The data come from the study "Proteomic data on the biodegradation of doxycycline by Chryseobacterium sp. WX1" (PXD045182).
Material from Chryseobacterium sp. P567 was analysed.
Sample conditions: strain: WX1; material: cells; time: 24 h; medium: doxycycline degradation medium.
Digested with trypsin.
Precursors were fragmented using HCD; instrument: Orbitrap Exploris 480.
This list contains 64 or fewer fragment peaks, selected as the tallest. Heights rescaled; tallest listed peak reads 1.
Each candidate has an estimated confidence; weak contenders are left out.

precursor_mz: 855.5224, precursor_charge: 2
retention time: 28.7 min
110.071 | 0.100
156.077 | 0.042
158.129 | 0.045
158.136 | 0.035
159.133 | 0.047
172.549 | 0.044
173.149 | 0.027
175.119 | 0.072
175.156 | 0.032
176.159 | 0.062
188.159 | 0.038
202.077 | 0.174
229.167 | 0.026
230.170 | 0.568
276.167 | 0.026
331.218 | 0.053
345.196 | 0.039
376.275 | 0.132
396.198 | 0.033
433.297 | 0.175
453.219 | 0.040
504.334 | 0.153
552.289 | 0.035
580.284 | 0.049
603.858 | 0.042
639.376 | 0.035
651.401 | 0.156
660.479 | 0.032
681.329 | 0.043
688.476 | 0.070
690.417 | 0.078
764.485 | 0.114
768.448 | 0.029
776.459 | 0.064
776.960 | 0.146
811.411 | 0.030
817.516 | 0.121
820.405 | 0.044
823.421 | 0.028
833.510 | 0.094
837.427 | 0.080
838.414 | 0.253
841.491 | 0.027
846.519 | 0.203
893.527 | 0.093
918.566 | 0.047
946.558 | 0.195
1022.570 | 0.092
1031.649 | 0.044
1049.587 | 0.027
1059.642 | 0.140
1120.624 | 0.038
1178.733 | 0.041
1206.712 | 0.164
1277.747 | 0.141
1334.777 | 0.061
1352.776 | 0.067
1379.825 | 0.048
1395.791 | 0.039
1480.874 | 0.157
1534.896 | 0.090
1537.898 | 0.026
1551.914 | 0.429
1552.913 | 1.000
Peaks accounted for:
tag ion 230.170
b1 331.218
y1 376.275
y2 433.297
y3 504.334
b6²⁺ 603.858
b7²⁺ 639.376
y4 651.401
a2 660.479
b2 688.476
y8²⁺ 690.417
y5 764.485
b3 817.516
p-H2O²⁺ 846.519
y6 893.527
a4 918.566
b4 946.558
y7 1022.570
a5 1031.649
b5 1059.642
b6 1206.712
b7 1277.747
b8 1334.777
y8 1379.825
Candidates, best first:
1) (+229.16)-TK(+229.16)EELFAGK(+229.16) [99%]
Molecular formula: C70[13C]12H135N14[15N]3O21
Theoretical neutral mass: 1709.0332 Da
Mass error: -1.7 ppm
Precursor neutral mass: 1709.030 Da
Order not fixed by the main ion series: none